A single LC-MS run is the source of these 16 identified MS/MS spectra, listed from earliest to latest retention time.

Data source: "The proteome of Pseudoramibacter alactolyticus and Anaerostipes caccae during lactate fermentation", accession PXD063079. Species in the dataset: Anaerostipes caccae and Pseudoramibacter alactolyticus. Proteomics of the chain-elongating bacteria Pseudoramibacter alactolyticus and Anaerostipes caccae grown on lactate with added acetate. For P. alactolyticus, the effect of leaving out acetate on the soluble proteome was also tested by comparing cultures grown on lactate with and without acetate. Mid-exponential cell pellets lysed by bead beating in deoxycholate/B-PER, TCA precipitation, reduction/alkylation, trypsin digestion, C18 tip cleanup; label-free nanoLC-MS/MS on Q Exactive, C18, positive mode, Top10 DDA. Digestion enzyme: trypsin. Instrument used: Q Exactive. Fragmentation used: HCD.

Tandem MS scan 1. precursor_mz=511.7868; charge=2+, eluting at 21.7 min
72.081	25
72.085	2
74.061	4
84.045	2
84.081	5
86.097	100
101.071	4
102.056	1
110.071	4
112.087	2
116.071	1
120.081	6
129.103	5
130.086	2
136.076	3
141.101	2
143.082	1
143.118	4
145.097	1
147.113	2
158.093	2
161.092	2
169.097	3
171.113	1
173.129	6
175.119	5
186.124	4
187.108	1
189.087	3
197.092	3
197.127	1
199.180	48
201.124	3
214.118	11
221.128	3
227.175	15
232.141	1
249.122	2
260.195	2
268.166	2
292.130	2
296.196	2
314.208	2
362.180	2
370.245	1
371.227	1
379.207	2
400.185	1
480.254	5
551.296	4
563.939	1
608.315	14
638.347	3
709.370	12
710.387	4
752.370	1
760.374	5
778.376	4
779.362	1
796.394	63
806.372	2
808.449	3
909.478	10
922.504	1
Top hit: ILSTGATFGR (0.99)
Modifications: none | Elemental formula: C45H75N13O14 | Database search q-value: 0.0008 | Source protein: Ribose-phosphate pyrophosphokinase (prs, E6MGM8) | Measured neutral mass: 1021.559 Da
What each peak is: y1 +R = 175.119; y2 +G = 232.141; y3 +F = 379.207; y4 +T = 480.254; y5 +A = 551.296; y6 +G = 608.315; y7 +T = 709.370; y8 +S = 796.394; y9 +L = 909.478; b2 +IL = 227.175; b3 +S = 314.208; y1-NH3 = 158.093; y3-NH3 = 362.180; y8-H2O = 778.376; y8-NH3 = 779.362; b3-H2O = 296.196; a2 = 199.180; int ST-CO = 161.092; int LS-CO = 173.129; int ST = 189.087; int LS = 201.124; int TF-CO = 221.128; int TF = 249.122; imm. T = 74.061; imm. L/I = 86.097; imm. R-NH3 = 112.087; imm. F = 120.081

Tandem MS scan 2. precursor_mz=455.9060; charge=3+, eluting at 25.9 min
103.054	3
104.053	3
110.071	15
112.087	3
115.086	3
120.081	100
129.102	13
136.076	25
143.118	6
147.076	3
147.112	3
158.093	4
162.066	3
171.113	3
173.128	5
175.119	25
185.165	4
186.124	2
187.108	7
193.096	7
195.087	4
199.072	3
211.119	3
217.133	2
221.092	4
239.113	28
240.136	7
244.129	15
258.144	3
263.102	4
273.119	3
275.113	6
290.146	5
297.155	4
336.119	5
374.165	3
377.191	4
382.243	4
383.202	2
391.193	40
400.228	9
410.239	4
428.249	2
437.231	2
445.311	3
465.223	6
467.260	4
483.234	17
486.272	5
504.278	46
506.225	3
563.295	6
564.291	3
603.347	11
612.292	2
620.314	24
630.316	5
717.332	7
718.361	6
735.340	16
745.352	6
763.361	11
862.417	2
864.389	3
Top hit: EKGIGYDVLTDR (0.99)
Modifications: none | Elemental formula: C59H96N16O21 | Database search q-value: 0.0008 | Source protein: Chaperonin GroEL (groL, E6MF26) | Measured neutral mass: 1364.696 Da
What each peak is: y1 +R = 175.119; y2 +D = 290.146; y3 +T = 391.193; y4 +L = 504.278; y5 +V = 603.347; b2 +EK = 258.144; b4 +GI = 428.249; b7 +GYD = 763.361; y1-NH3 = 158.093; y2-NH3 = 273.119; y3-NH3 = 374.165; y4-NH3^2 = 244.129; b2-H2O = 240.136; b3-H2O = 297.155; b4-H2O = 410.239; b5-H2O = 467.260; b7-H2O = 745.352; int GI-CO = 143.118; int GI = 171.113; int KG = 186.124; int GY-CO = 193.096; int GY = 221.092; int GYD = 336.119; imm. R-NH3 = 112.087; imm. Y = 136.076

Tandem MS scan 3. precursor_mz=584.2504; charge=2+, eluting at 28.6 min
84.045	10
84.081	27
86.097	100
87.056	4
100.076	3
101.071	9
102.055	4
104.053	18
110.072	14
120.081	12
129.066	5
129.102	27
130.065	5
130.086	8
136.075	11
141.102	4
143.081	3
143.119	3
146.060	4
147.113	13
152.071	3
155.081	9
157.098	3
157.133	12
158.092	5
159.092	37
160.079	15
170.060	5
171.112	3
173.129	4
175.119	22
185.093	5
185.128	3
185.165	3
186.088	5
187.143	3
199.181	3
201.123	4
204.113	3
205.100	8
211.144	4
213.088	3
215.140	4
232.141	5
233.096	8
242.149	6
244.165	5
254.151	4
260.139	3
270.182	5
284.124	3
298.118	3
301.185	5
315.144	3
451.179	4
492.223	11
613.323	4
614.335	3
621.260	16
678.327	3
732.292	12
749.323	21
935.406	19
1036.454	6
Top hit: MTWQEAMDR (0.99)
Modifications: none | Elemental formula: C48H74N14O16S2 | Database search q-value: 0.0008 | Source protein: Aspartate--tRNA ligase (aspS, E6MEI5) | Measured neutral mass: 1166.486 Da
What each peak is: y1 +R = 175.119; y4 +AMD = 492.223; y5 +E = 621.260; y6 +Q = 749.323; y7 +W = 935.406; y8 +T = 1036.454; b2 +MT = 233.096; y1-NH3 = 158.092; y6-NH3 = 732.292; a2 = 205.100; imm. E-H2O = 84.045; imm. Q = 101.071; imm. E = 102.055; imm. M = 104.053; imm. W = 159.092

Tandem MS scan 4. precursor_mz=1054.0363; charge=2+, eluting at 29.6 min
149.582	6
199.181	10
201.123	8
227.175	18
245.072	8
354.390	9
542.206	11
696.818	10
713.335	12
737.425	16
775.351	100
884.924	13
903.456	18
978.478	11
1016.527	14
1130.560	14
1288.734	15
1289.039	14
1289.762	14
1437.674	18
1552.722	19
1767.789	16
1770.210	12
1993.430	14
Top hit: LLLNTDGSYNLKPAC[Carbamidomethyl]SNAR (0.90)
Modifications: carbamidomethylation on C15 | Elemental formula: C89H147N27O30S | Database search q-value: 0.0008 | Source protein: Glycosyl hydrolase family 25 (HMP0721_0693, E6MFB0) | Measured neutral mass: 2106.058 Da
What each peak is: y7 = 775.351; y8 +K = 903.456; y9 +L = 1016.527; y10 +N = 1130.560; y13 +GSY = 1437.674; y14 +D = 1552.722; y16 +NT = 1767.789; b2 +LL = 227.175; a2 = 199.181

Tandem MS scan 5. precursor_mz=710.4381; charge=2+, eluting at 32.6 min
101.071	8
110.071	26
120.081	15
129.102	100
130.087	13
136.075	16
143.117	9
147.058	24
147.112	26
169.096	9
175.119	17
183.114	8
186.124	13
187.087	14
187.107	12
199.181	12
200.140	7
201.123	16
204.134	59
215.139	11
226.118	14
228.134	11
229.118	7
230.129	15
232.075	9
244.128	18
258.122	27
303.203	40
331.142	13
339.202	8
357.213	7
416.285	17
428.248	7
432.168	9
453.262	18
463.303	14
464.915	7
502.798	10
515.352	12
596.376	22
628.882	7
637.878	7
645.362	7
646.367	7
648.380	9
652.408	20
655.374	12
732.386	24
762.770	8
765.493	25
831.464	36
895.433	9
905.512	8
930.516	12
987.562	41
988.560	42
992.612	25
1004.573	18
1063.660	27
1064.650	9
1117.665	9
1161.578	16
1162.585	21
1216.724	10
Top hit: LDKANIIHVIVGK (0.99)
Modifications: none | Elemental formula: C65H114N18O17 | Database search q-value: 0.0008 | Source protein: Large ribosomal subunit protein uL1 (rplA, E6MHT0) | Measured neutral mass: 1418.862 Da
What each peak is: y1 +K = 147.112; y2 +G = 204.134; y3 +V = 303.203; y4 +I = 416.285; y5 +V = 515.352; y6 +H = 652.408; y7 +I = 765.493; y9 +NI = 992.612; y10 +A = 1063.660; y11^2 +K = 596.376; b2 +LD = 229.118; b3 +K = 357.213; b4 +A = 428.248; b6 +NI = 655.374; b8 +IH = 905.512; b8^2 = 453.262; b9 +V = 1004.573; b9^2 = 502.798; b10 +I = 1117.665; b11 +V = 1216.724; y1-H2O = 129.102; y1-NH3 = 130.087; y2-H2O = 186.124; y2-NH3 = 187.107; b3-H2O = 339.202; b9-NH3 = 987.562; b12-NH3^2 = 628.882; a2 = 201.123; int KA = 200.140; int NI = 228.134; int DK = 244.128; int IIHV = 463.303; imm. H = 110.071; b9-NH3 M+1 = 988.560

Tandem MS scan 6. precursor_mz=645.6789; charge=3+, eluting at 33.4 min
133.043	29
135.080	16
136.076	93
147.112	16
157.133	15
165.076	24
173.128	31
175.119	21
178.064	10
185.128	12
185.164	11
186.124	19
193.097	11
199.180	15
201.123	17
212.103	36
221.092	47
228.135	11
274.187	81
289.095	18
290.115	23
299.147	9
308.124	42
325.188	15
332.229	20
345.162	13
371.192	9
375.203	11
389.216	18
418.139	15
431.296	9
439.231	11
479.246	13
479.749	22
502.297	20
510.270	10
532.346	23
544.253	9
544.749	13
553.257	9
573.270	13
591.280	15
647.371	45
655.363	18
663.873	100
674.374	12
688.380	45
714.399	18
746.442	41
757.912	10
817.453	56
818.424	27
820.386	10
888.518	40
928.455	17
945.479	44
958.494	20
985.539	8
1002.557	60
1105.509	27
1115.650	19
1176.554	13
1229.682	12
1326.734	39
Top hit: YGSLSTPNLNAAVDTVGKK (0.99)
Modifications: none | Elemental formula: C84H139N23O29 | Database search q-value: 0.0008 | Source protein: Uncharacterized protein (HMP0721_2413, E6MK77) | Measured neutral mass: 1934.015 Da
What each peak is: y1 +K = 147.112; y3 +GK = 332.229; y4 +V = 431.296; y5 +T = 532.346; y6 +D = 647.371; y7 +V = 746.442; y9 +AA = 888.518; y10 +N = 1002.557; y11 +L = 1115.650; y12 +N = 1229.682; y13 +P = 1326.734; y13^2 = 663.873; y14^2 +T = 714.399; y15^2 +S = 757.912; b2 +YG = 221.092; b3 +S = 308.124; b8 = 820.386; y10-NH3 = 985.539; y13-NH3^2 = 655.363; b3-H2O = 290.115; b6-H2O = 591.280; a2 = 193.097; int SL-CO = 173.128; int GK = 186.124; int SL = 201.123; int PN = 212.103; int NL = 228.135; int PNL = 325.188; int PNLN = 439.231; int PNLNA = 510.270; imm. Y = 136.076

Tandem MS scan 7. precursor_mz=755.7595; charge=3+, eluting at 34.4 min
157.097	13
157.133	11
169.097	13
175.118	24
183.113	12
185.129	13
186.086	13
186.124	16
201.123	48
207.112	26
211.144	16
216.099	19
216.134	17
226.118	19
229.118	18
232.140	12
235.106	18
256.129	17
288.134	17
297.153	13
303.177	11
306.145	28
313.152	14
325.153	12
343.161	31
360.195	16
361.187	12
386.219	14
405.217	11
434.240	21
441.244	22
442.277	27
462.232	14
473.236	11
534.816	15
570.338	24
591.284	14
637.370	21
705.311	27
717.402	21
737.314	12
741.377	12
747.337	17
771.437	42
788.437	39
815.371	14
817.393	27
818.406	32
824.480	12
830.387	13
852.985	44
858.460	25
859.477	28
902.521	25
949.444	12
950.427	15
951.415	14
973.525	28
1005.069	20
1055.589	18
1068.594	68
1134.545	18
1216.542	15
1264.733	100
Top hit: GVTGFVGPASKPVPLSPEELRK (0.90)
Modifications: none | Elemental formula: C103H169N27O30 | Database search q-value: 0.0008 | Source protein: Transcription termination/antitermination protein NusG (nusG, E6MHT3) | Measured neutral mass: 2264.257 Da
What each peak is: y6 = 771.437; y6^2 = 386.219; y7 +S = 858.460; y9 +PL = 1068.594; y9^2 = 534.816; y11 +PV = 1264.733; y15^2 = 824.480; y16^2 +G = 852.985; y17^2 +V = 902.521; b2 +GV = 157.097; b5 +TGF = 462.232; b4-H2O = 297.153; b20-NH3^2 = 973.525; a5 = 434.240; int GPA = 226.118; int PAS = 256.129; int GPAS = 313.152; int GFVG = 361.187
Apparently also in the isolation window: ASFAC[Carbamidomethyl]NAAFGAPIGR (2+), giving y1 = 175.118; y2 = 232.140; b3 = 306.145; y4 = 442.277; y6 = 570.338; y7 = 717.402; y8 = 788.437; y9 = 859.477

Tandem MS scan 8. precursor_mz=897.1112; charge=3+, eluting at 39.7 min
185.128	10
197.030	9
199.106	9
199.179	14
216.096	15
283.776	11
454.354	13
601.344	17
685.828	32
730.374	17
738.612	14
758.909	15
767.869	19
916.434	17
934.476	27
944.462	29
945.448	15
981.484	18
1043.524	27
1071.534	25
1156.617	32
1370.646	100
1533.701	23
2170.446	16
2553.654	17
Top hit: KSEAEAISQVLYPSDHGFEGQQLR (0.90)
Modifications: none | Elemental formula: C117H181N33O40 | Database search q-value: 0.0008 | Source protein: Alpha-1,4 glucan phosphorylase (glgP, E6MEA5) | Measured neutral mass: 2688.312 Da
What each peak is: y5 = 601.344; y6 +E = 730.374; y8 +GF = 934.476; y9 +H = 1071.534; y12 +PSD = 1370.646; y12^2 = 685.828; y13 +Y = 1533.701; b9 = 944.462; b10 +V = 1043.524; b11 +L = 1156.617; b2-NH3 = 199.106; int AI = 185.128; int SQ = 216.096

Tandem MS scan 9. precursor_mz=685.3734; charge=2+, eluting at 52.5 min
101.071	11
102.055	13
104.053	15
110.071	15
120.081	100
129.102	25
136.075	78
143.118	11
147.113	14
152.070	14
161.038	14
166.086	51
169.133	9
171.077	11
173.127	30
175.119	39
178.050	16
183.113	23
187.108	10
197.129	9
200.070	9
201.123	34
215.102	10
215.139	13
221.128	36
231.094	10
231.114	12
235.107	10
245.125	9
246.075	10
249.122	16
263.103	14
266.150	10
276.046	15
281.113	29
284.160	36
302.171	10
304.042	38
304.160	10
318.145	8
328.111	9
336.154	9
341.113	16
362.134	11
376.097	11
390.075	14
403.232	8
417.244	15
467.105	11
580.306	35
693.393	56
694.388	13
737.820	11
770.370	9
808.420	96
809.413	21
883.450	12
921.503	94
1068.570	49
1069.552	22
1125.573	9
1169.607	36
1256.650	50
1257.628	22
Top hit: ISTFLDIYIER (0.99)
Modifications: none | Elemental formula: C64H100N14O19 | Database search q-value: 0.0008 | Source protein: Formate acetyltransferase (pflB, E6MHQ6) | Measured neutral mass: 1368.732 Da
What each peak is: y1 +R = 175.119; y2 +E = 304.160; y3 +I = 417.244; y4 +Y = 580.306; y5 +I = 693.393; y6 +D = 808.420; y7 +L = 921.503; y8 +F = 1068.570; y9 +T = 1169.607; y10 +S = 1256.650; b2 +IS = 201.123; b3 +T = 302.171; b2-H2O = 183.113; b3-H2O = 284.160; a2 = 173.127; int TF-CO = 221.128; int TF-H2O = 231.114; int TF = 249.122; int STF-H2O = 318.145; int STF = 336.154; imm. E = 102.055; imm. F = 120.081; imm. Y = 136.075

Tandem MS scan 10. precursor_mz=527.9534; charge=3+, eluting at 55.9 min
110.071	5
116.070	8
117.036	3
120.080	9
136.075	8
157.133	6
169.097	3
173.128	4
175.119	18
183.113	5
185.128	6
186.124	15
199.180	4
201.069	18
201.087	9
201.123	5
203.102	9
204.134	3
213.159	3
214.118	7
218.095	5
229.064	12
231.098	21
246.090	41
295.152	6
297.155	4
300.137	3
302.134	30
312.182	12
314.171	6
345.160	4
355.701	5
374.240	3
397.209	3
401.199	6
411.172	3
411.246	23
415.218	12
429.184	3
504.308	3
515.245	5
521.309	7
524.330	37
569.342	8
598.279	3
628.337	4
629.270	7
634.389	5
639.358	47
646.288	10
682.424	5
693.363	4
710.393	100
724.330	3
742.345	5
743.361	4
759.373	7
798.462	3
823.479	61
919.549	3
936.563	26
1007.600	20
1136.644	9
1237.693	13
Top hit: MNVTEALIADIVHR (0.99)
Modifications: none | Elemental formula: C68H116N20O21S | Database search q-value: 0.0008 | Source protein: Ethanolamine utilization protein EutQ (HMP0721_1621, E6MI88) | Measured neutral mass: 1580.838 Da
What each peak is: y1 +R = 175.119; y3 +VH = 411.246; y4 +I = 524.330; y5 +D = 639.358; y6 +A = 710.393; y6^2 = 355.701; y7 +I = 823.479; y8 +L = 936.563; y9 +A = 1007.600; y9^2 = 504.308; y10 +E = 1136.644; y11 +T = 1237.693; b2 +MN = 246.090; b3 +V = 345.160; b6 +TEA = 646.288; b7 +L = 759.373; y2-NH3 = 295.152; y6-NH3 = 693.363; b2-NH3 = 229.064; b4-NH3 = 429.184; b7-NH3 = 742.345; a2 = 218.095; int AL-CO = 157.133; int VT-CO = 173.128; int VT-H2O = 183.113; int AL = 185.128; int NV-CO = 186.124; int EA = 201.087; int VT = 201.123; int TE-CO = 203.102; int IV = 213.159; int NV = 214.118; int TE = 231.098; int TEA = 302.134; int EAL = 314.171; int TEAL = 415.218; imm. H = 110.071

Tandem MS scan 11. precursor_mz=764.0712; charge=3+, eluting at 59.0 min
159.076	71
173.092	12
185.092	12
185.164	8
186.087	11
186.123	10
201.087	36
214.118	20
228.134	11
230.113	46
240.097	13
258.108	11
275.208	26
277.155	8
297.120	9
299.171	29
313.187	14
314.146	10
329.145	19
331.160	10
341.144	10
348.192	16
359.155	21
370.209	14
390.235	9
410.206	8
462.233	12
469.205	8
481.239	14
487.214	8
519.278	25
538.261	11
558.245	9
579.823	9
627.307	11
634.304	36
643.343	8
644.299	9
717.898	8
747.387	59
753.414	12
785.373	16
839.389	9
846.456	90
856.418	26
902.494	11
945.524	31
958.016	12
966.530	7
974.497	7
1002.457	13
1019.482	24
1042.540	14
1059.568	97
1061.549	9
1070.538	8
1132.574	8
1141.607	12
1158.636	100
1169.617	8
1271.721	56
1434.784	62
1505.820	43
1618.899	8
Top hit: SAAEQANLAYIVNVVIDEDKK (0.99)
Modifications: none | Elemental formula: C100H164N26O35 | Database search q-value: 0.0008 | Source protein: Uncharacterized protein (HMP0721_1535, E6MHQ0) | Measured neutral mass: 2289.192 Da
What each peak is: y2 +KK = 275.208; y3 +D = 390.235; y4 +E = 519.278; y5 +D = 634.304; y6 +I = 747.387; y7 +V = 846.456; y8 +V = 945.524; y9 +N = 1059.568; y10 +V = 1158.636; y10^2 = 579.823; y11 +I = 1271.721; y12 +Y = 1434.784; y12^2 = 717.898; y13 +A = 1505.820; y13^2 = 753.414; y14 +L = 1618.899; y16^2 +AN = 902.494; y17^2 +Q = 966.530; b2 +SA = 159.076; b3 +A = 230.113; b4 +E = 359.155; b5 +Q = 487.214; b8 +ANL = 785.373; b9 +A = 856.418; b10 +Y = 1019.482; b11 +I = 1132.574; y9-NH3 = 1042.540; y10-NH3 = 1141.607; y17-NH3^2 = 958.016; b4-H2O = 341.144; b5-H2O = 469.205; b9-NH3 = 839.389; b10-NH3 = 1002.457; a4 = 331.160; int AE-CO = 173.092; int AN = 186.087; int VN-CO = 186.123; int AE = 201.087; int VN = 214.118; int NL = 228.134; int EQ-H2O = 240.097; int EQ = 258.108; int YI = 277.155; int ANL = 299.171; int VNV = 313.187; int QAN = 314.146; int AEQ = 329.145; int LAY = 348.192; int ANLA = 370.209; int NLAY = 462.233

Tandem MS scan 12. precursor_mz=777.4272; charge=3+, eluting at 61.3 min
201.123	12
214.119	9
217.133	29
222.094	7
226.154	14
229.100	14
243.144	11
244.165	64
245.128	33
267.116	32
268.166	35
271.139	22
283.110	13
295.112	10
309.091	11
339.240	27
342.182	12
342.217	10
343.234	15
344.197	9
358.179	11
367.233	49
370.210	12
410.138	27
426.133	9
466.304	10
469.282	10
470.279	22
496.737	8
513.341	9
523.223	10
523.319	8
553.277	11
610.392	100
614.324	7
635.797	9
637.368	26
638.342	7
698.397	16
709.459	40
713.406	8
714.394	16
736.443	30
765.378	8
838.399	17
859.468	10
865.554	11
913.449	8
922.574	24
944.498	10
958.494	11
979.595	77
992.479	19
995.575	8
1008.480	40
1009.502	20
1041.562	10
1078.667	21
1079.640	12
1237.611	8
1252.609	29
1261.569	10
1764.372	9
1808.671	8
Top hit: MYDIKPM[Oxidation]LPFVGGGVVPGLVPK (0.99)
Modifications: oxidation on M7 | Elemental formula: C110H176N24O27S2 | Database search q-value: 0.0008 | Source protein: Ribulose bisphosphate carboxylase large chain, catalytic domain protein (HMP0721_0955, E6MG22) | Measured neutral mass: 2329.260 Da
What each peak is: y2 +PK = 244.165; y3 +V = 343.234; y5 +GL = 513.341; y6 +P = 610.392; y7 +V = 709.459; y9 +GV = 865.554; y10 +G = 922.574; y11 +G = 979.595; y12 +V = 1078.667; b2 +MY = 295.112; b3 +D = 410.138; b4 +I = 523.223; b8 = 1008.480; b9^2 +P = 553.277; b10 +F = 1252.609; y2-H2O = 226.154; b8-CH4SO = 944.498; a2 = 267.116; int VGG = 214.119; int PF-CO = 217.133; int PF = 245.128; int PGL = 268.166; int VGGG = 271.139; int IKP = 339.240; int PFV = 344.197; int PM[Oxidation]L = 358.179; int VPGL = 367.233

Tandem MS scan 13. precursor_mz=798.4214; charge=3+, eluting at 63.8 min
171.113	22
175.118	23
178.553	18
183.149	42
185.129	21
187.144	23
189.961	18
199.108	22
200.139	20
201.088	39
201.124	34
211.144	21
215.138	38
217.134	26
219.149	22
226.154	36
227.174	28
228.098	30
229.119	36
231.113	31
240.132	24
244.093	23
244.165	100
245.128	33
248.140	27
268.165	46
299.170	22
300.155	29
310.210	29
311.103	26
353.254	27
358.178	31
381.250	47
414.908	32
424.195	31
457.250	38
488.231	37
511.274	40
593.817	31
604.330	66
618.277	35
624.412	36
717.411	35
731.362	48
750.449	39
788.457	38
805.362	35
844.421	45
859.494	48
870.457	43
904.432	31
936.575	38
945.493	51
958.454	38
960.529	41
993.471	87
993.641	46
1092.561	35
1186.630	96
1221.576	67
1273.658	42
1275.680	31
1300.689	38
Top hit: SGTVSADIYLLSPETAAISAIEGK (0.90)
Modifications: none | Elemental formula: C105H173N25O38 | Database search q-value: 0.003 | Source protein: Putative aconitate hydratase (HMP0721_0341, E6MEA8) | Measured neutral mass: 2392.242 Da
What each peak is: y6 = 604.330; y7 +I = 717.411; y8 +A = 788.457; y9 +A = 859.494; y10 +T = 960.529; y12 +PE = 1186.630; y12^2 = 593.817; y13 +S = 1273.658; b7 = 618.277; b8 +I = 731.362; b3-H2O = 228.098; int ADI = 300.155

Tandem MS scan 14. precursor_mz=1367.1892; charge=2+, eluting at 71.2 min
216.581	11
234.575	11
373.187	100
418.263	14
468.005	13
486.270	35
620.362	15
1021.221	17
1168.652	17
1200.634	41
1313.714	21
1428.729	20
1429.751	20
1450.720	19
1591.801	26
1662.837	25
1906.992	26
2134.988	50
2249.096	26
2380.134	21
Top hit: SVWIIGGDGWAYDIGFGGLDHVLASK (0.90)
Modifications: none | Elemental formula: C128H185N31O36 | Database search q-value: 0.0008 | Source protein: Pyruvate:ferredoxin oxidoreductase (nifJ, E6MEU9) | Measured neutral mass: 2732.364 Da
What each peak is: y4 = 418.263; y12 = 1200.634; y13 +I = 1313.714; y14 +D = 1428.729; y15 +Y = 1591.801; y16 +A = 1662.837; y21 = 2134.988; b3 +SVW = 373.187; b4 +I = 486.270

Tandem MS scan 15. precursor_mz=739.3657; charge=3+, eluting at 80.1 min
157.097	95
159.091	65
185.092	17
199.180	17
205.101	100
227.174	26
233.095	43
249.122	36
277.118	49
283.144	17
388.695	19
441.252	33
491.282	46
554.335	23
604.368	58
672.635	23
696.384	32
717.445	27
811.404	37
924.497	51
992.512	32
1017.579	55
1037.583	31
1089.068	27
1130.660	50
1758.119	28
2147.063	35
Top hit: TMFEFEDWLNWILTDKK (0.90)
Modifications: none | Elemental formula: C105H150N22O29S | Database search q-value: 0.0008 | Source protein: Putative ribulokinase (HMP0721_1691, E6MHY6) | Measured neutral mass: 2215.075 Da
What each peak is: y4 = 491.282; y5 +L = 604.368; y6 +I = 717.445; y8 +NW = 1017.579; y9 +L = 1130.660; y15^2 = 992.512; b2 +TM = 233.095; a2 = 205.101; int IL-CO = 199.180; int IL = 227.174; int FE-CO = 249.122; int FE = 277.118; imm. W = 159.091

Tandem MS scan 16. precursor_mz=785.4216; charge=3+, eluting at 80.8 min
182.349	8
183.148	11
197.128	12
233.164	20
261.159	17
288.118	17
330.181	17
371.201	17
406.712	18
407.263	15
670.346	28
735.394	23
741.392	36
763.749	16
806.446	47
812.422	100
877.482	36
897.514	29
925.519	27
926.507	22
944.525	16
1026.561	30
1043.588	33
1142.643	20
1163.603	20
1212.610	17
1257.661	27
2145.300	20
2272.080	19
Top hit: RVDAVEAAITADVNDALDLLAAK (0.90)
Modifications: none | Elemental formula: C101H172N28O36 | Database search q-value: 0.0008 | Source protein: Adenosylcobinamide kinase (HMP0721_1590, E6MI57) | Measured neutral mass: 2353.243 Da
What each peak is: y10 = 1043.588; y11 +V = 1142.643; y12 +D = 1257.661; b3 +RVD = 371.201; b6 +AVE = 670.346; b7 +A = 741.392; b8 +A = 812.422; b8^2 = 406.712; b9 +I = 925.519; b10 +T = 1026.561; b12 +AD = 1212.610; a9 = 897.514; int TAD = 288.118